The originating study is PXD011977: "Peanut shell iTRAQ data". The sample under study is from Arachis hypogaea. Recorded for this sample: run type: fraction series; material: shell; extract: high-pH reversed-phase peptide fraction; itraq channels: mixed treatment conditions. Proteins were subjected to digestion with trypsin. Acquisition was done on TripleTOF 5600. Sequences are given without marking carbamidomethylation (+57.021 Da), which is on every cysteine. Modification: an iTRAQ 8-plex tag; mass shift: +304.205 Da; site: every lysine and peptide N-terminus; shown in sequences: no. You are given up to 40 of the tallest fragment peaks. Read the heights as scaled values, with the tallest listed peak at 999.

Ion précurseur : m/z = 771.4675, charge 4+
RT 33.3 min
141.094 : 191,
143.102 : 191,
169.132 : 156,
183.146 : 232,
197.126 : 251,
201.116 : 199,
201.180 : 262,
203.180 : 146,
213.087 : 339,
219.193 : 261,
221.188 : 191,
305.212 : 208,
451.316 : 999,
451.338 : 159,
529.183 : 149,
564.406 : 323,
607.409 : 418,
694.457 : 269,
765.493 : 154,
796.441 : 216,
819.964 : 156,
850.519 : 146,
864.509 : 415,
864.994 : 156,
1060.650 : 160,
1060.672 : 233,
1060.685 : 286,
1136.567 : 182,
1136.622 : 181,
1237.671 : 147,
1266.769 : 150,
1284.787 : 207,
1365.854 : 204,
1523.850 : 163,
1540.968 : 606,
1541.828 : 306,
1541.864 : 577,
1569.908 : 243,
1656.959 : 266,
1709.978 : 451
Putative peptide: KFIEGTVADSAPVVPISAQLK
Chance of being right: 0.90
Elemental formula: C120[13C]21H236N33[15N]3O39 | Mass error: +6.6 ppm | Matched intensity: 38% | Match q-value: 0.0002 | Source protein: protein-synthesizing GTPase (Ahy_A05g025646, A0A445D960) | Residues whose order the peaks leave open: K1-T6, V7-D9, P12-V14, P15-I16, S17-Q19
Interpreted peaks: whole tag 305.21 | y1 451.32 | y2 564.41 | b10-H2O++ 819.96 | y5 850.52 | b11++ 864.51 | y7 1060.67 | b6-H2O 1266.77 | b6 1284.79 | b7-H2O 1365.85 | b9 1569.91 | b10 1656.96 | b11-H2O 1709.98